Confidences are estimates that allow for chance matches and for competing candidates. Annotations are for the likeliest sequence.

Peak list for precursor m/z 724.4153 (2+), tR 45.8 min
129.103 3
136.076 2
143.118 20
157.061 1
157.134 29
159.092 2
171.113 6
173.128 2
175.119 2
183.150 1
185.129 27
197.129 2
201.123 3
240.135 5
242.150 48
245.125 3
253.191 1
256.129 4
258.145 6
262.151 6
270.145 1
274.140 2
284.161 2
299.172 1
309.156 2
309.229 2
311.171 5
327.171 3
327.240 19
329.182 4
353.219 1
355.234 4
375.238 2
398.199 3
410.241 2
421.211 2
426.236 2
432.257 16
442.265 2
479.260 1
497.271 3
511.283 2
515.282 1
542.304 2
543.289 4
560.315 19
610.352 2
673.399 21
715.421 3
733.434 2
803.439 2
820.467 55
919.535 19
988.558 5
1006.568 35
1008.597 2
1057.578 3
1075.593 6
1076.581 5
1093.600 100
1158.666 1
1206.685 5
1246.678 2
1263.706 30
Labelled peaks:
143.118  LG-CO internal
157.134  a2
171.113  LG internal
173.128  IS-CO internal
185.129  b2
201.123  IS internal
240.135  GIS-H2O internal
242.150  b3
245.125  y2-NH3
256.129  SSV-H2O internal
258.145  GIS internal
262.151  y2
274.140  SSV internal
299.172  LQG internal
327.240  a4
355.234  b4
375.238  y3
421.211  SSVF internal
432.257  y4
442.265  b5
511.283  b6-H2O
542.304  y5-H2O
543.289  y5-NH3
560.315  y5
610.352  b7-H2O
673.399  y6
803.439  y7-NH3
820.467  y7
919.535  y8
988.558  y9-H2O
1006.568  y9
1075.593  y10-H2O
1076.581  y10-NH3
1093.600  y10
1206.685  y11
1246.678  y12-NH3
1263.706  y12
Assignment: ALGISSVFLQGLRS [99%]
Calculated monoisotopic mass: 1446.8195 Da; Explained intensity: 90%; Bond coverage: 11 of 13; From protein: Phakinin (BFSP2, Q13515); Protein positions: 77-90; Protein's organism: Homo sapiens; Order taken from the database: A1-L2, R13-S14

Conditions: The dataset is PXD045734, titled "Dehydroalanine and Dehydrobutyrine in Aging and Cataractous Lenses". The specimen is from Homo sapiens. The study quantifies dehydroalanine and dehydrobutyrine modifications on human lens proteins as a function of donor age and age-related nuclear cataract. Lenses from donors of different age groups, with or without cataract, were dissected into regions and fractionated by solubility before label-free proteomics. Sample conditions: material: lens fiber cells; extract: urea-insoluble fraction. Digest: trypsin. Fragment spectra were generated by HCD and measured on Q Exactive.